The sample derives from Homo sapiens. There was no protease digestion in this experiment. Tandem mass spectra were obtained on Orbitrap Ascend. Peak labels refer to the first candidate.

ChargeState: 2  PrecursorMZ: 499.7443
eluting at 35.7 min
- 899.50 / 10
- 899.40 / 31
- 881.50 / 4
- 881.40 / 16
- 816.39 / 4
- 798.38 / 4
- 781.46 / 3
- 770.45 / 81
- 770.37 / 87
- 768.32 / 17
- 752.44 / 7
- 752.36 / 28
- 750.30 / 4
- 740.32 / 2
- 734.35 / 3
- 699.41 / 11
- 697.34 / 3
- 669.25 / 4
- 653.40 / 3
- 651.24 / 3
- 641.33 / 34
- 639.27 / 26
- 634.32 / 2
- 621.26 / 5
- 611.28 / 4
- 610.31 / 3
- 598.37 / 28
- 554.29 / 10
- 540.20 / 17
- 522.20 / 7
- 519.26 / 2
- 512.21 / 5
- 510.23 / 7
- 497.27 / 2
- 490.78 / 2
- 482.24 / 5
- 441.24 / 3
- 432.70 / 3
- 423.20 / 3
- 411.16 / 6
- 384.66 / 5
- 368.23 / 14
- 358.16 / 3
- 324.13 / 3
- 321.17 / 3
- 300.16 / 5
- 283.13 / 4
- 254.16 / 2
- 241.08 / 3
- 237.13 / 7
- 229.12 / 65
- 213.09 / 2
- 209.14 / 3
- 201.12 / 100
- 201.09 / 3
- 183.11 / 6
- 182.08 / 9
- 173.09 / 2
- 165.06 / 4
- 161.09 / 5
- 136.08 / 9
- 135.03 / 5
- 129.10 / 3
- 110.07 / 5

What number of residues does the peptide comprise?
The peptide is 9 residues long.

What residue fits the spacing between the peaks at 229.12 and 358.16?
Difference 129.04, in line with glutamate (E) (residue mass 129.04).

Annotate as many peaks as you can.
m/z 110.07: Imm-H
m/z 201.12: a2+
m/z 209.14: int(HV-CO)
m/z 229.12: b2+
m/z 237.13: int(HV)
m/z 321.17: y6++
m/z 324.13: int(GEH)
m/z 358.16: b3+
m/z 368.23: y3+
m/z 384.66: b7++
m/z 411.16: int(SGEH)
m/z 423.20: int(GEHV)
m/z 497.27: y4+
m/z 554.29: y5+
m/z 641.33: y6+
m/z 740.32: a7+
m/z 750.30: b7-H2O+
m/z 752.36: y7-H2O+
m/z 768.32: b7+
m/z 770.37: y7+
m/z 881.40: y8-H2O+
m/z 899.40: y8+

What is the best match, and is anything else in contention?
VEESGEHVI - 99%

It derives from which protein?
116 kDa U5 small nuclear ribonucleoprotein component (EFTUD2, Q15029), residues 621 to 629.

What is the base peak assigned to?
Identity of m/z 201.12: a2+ - the first 2 residues (VE), charge 1+, minus CO.

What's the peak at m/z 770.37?
The ion y7+ gives the peak at m/z 770.37; it corresponds to the last 7 residues (ESGEHVI), charge 1+.

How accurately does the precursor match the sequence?
Referenced to the computed m/z of 499.7431, the error is +2.4 ppm.